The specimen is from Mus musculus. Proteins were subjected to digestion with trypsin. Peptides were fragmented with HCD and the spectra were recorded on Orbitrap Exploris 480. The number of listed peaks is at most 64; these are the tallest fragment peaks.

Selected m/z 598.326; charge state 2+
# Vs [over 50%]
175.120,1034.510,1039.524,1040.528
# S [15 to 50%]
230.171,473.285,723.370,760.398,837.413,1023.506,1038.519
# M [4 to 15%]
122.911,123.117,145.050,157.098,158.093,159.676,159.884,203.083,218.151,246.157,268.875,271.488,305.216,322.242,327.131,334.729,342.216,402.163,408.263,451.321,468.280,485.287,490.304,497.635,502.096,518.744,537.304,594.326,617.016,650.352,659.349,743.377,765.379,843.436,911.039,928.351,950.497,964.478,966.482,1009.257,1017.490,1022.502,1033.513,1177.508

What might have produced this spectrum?
(+304.21)-MTGENIAR
Confidence in the match: secure

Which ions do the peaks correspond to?
y1 175.120; y2 246.157; y4 473.285; y6 659.349; y7 760.398; b2 537.304; b3 594.326; b4 723.370; b5 837.413; b6 950.497; y1-NH3 158.093; y3-NH3 342.216; y7-NH3 743.377; a1 408.263; int(TGEN) 402.163; whole tag 305.216

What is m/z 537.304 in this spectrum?
That peak, m/z 537.304, is b2: the first 2 residues (MT), charge 1+.